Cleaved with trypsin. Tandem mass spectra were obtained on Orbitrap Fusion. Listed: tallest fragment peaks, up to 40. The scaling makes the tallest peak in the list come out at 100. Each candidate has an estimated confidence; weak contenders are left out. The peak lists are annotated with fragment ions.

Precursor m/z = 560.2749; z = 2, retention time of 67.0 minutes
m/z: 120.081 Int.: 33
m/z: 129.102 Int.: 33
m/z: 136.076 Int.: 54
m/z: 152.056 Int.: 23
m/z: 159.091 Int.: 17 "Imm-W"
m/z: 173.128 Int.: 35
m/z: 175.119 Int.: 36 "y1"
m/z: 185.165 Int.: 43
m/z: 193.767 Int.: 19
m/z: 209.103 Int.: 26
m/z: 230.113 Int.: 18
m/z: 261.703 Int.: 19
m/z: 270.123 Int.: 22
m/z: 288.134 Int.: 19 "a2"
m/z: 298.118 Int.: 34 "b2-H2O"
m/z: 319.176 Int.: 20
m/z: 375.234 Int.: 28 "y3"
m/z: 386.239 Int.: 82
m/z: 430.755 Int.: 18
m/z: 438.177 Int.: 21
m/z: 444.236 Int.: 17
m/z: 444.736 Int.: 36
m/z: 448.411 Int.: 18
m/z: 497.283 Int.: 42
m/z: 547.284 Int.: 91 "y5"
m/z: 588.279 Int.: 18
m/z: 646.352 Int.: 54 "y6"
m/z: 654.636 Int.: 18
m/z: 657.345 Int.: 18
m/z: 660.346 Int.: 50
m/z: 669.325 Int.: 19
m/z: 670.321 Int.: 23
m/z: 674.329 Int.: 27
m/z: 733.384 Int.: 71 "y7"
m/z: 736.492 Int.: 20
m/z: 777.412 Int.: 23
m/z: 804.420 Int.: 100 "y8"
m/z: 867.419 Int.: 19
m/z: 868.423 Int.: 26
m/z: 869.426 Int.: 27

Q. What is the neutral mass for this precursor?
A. The value is 1118.535 Da, the product of (m/z − 1.00728) and 2.

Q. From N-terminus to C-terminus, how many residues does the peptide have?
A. Residues: 10.

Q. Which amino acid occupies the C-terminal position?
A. R = arginine.

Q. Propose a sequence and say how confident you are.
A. EWASVGDSLR - high, 99%

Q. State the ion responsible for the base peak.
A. That peak, m/z 804.420, is y8: the last 8 residues (ASVGDSLR), charge 1+.